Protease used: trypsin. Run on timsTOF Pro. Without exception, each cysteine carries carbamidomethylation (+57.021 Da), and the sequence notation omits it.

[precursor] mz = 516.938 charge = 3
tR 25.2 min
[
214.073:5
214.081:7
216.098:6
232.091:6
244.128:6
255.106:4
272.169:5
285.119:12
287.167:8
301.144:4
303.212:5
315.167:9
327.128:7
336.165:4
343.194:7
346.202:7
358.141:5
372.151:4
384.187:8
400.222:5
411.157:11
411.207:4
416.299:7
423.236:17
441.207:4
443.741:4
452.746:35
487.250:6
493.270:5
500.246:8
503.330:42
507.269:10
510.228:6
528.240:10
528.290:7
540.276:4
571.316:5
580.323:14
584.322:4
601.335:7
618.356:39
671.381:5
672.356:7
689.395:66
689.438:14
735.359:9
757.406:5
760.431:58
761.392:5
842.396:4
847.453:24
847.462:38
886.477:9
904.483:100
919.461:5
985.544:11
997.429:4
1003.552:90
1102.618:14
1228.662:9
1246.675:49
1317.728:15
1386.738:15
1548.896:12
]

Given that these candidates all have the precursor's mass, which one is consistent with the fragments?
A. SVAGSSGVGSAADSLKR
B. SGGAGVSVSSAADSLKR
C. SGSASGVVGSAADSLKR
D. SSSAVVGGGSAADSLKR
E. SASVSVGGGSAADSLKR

C (SGSASGVVGSAADSLKR).

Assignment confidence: firm, 99%
Annotation:
b3-H2O: 214.081
internal GSA: 216.098
b3: 232.091
internal SGV: 244.128
b4-H2O: 285.119
y2: 303.212
internal ASGV: 315.167
internal SGVV: 343.194
b5-H2O: 372.151
y3: 416.299
y9-H2O(2+): 443.741
y9(2+): 452.746
y10-H2O(2+): 493.270
y4: 503.330
b7-H2O: 528.240
y12-H2O(2+): 571.316
y12(2+): 580.323
y5-NH3: 601.335
y5: 618.356
y6-H2O: 671.381
y6: 689.395
y7: 760.431
b11-H2O: 842.396
y8: 847.462
y9-H2O: 886.477
y9: 904.483
y10-H2O: 985.544
y10: 1003.552
y11: 1102.618
y13-H2O: 1228.662
y13: 1246.675
y15-H2O: 1386.738